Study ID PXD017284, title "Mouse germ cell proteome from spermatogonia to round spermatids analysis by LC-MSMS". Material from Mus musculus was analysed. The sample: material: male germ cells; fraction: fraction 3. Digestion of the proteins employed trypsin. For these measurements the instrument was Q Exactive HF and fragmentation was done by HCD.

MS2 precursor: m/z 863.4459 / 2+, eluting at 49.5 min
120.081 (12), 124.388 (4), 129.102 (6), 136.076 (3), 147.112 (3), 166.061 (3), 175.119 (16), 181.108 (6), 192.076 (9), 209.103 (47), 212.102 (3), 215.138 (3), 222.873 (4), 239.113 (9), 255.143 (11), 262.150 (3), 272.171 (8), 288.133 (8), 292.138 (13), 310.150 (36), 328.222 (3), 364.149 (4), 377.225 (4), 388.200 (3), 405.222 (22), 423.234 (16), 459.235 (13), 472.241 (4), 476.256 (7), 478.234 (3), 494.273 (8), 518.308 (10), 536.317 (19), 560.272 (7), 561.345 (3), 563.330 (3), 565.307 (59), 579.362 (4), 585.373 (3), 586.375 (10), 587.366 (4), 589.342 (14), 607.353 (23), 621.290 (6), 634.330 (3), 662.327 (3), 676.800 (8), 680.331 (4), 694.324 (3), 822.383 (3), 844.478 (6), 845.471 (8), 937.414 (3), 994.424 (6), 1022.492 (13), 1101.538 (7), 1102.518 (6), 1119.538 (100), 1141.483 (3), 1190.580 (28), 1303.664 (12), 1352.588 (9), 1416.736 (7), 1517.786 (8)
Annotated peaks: 175.119 -> y1 +R; 494.273 -> y4 +TFA; 565.307 -> y5 +A; 680.331 -> y6 +N(deam); 1022.492 -> y10; 1119.538 -> y11 +P; 560.272 -> y11++; 1190.580 -> y12 +A; 1303.664 -> y13 +L; 1416.736 -> y14 +L; 1517.786 -> y15 +T; 209.103 -> b2 +AH; 310.150 -> b3 +T; 423.234 -> b4 +L; 536.317 -> b5 +L; 607.353 -> b6 +A; 476.256 -> y4-H2O; 662.327 -> y6-H2O; 1101.538 -> y11-H2O; 1102.518 -> y11-NH3; 292.138 -> b3-H2O; 405.222 -> b4-H2O; 518.308 -> b5-H2O; 589.342 -> b6-H2O; 181.108 -> a2; 579.362 -> a6; 215.138 -> internal TL; 239.113 -> internal HT; 328.222 -> internal TLL; 120.081 -> immonium F
Likeliest peptide: AHTLLAPPSASN(deam)ATFAR
ID confidence: 99%
Next best: none
Modifications: deamidation on N12
Molecular formula: C76H120N22O24
Theoretical neutral mass: 1724.8846 Da
Mass error: -4.2 ppm
Intensity explained: 75%
Species: Mus musculus